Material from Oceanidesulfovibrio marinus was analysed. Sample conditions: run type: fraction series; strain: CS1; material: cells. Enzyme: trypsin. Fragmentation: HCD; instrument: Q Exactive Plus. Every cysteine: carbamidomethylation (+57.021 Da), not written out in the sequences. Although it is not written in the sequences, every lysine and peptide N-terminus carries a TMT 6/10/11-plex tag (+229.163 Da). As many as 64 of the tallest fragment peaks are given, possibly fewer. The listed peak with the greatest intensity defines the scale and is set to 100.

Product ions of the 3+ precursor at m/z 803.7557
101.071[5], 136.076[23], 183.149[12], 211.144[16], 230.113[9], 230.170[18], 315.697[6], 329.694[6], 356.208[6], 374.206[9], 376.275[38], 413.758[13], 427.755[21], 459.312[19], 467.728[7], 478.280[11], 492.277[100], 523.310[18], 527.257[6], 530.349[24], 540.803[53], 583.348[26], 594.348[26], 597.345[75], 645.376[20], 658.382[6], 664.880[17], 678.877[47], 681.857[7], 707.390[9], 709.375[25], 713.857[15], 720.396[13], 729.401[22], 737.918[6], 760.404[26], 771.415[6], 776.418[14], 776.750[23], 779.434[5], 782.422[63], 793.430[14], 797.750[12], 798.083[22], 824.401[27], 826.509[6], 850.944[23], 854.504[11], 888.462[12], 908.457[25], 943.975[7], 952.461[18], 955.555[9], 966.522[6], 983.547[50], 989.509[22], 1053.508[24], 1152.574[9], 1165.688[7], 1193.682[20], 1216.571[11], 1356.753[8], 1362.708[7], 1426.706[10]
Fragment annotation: 101.07 (Imm-Q) | 136.08 (Imm-Y) | 183.15 (int(PL-CO)) | 211.14 (int(PL)) | 230.11 (int(TQ)) | 230.17 (intact tag) | 329.69 (b4++) | 374.21 (int(PLY)) | 376.28 (y1+) | 427.76 (b6++) | 459.31 (y2-CH4SO+) | 467.73 (y6-H2O++) | 492.28 (b7++) | 523.31 (y2+) | 527.26 (y7++) | 530.35 (y3-CH4SO+) | 540.80 (b8++) | 594.35 (y3+) | 597.35 (b9++) | 645.38 (y4-CH4SO+) | 658.38 (b4+) | 678.88 (b10++) | 681.86 (y10-CH4SO++) | 709.38 (y4+) | 713.86 (y10++) | 720.40 (b11-H2O++) | 729.40 (b11++) | 760.40 (y5-CH4SO+) | 782.42 (precursor-CH4SO+++) | 793.43 (b12++) | 797.75 (precursor-H2O+++) | 798.08 (precursor-NH3+++) | 824.40 (y5+) | 826.51 (a6+) | 850.94 (b13++) | 854.50 (b6+) | 888.46 (y6-CH4SO+) | 908.46 (b14++) | 943.98 (b15++) | 952.46 (y6+) | 955.56 (a7+) | 966.52 (b7-NH3+) | 983.55 (b7+) | 989.51 (y7-CH4SO+) | 1053.51 (y7+) | 1152.57 (y8-CH4SO+) | 1165.69 (a9+) | 1193.68 (b9+) | 1216.57 (y8+) | 1356.75 (b10+) | 1362.71 (y10-CH4SO+) | 1426.71 (y10+)
Shortlist: {"RGNTPVEPLYTQDDAM(ox)K": "secure"}
Modifications: oxidation on M16 | Molecular formula: C98[13C]8H171N25[15N]2O34S | Calculated mass: 2408.2412 Da | Precursor mass error: +1.7 ppm | Intensity explained: 88% | Protein's organism: Oceanidesulfovibrio marinus | Measured neutral mass: 2408.245 Da